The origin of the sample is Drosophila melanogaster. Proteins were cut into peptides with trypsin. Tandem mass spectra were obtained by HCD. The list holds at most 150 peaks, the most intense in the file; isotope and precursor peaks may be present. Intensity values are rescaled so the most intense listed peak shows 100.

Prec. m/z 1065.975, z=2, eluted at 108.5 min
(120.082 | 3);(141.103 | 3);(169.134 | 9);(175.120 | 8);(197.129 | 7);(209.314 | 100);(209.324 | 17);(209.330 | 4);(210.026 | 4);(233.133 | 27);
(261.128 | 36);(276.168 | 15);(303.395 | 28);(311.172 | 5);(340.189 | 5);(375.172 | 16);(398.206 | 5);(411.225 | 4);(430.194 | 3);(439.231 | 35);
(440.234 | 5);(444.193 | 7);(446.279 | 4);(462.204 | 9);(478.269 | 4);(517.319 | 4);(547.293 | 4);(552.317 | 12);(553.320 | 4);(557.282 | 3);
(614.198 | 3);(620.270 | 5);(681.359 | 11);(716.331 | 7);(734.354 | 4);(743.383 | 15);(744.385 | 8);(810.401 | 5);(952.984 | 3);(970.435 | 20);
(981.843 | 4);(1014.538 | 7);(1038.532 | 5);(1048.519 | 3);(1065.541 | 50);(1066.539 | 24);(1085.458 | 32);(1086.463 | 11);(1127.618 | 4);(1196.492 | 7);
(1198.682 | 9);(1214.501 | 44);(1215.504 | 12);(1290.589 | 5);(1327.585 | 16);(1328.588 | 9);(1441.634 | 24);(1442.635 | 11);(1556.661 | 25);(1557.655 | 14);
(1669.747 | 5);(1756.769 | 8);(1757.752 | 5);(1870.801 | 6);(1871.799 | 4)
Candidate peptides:
1. M(+15.99)LNSLDNLEDC(+57.02)EEIYTR (secure)
Modified residues: oxidation on M1 and carbamidomethylation on C11; Chemical formula: C87H139N23O35S2; Monoisotopic mass: 2129.9245 Da; Bond coverage: 15 of 16; Protein: Troponin C-akin-1 protein (Tina-1, Q9W0Y1); Residues: 84-100; Taxon: Drosophila melanogaster; Measured neutral mass: 2129.935 Da
Explained peaks:
175.120: y(1)
197.129: b(2)-CH4SO
233.133: a(2)
261.128: b(2)
276.168: y(2)
311.172: b(3)-CH4SO
375.172: b(3)
398.206: b(4)-CH4SO
430.194: internal NSLD
439.231: y(3)
440.234: y(3) M+1
444.193: b(4)-H2O
462.204: b(4)
552.317: y(4)
553.320: y(4) M+1
557.282: b(5)-H2O
681.359: y(5)
810.401: y(6)
970.435: y(7)
1085.458: y(8)
1086.463: y(8) M+1
1196.492: y(9)-H2O
1214.501: y(9)
1215.504: y(9) M+1
1327.585: y(10)
1328.588: y(10) M+1
1441.634: y(11)
1442.635: y(11) M+1
1556.661: y(12)
1557.655: y(12) M+1
1669.747: y(13)
1756.769: y(14)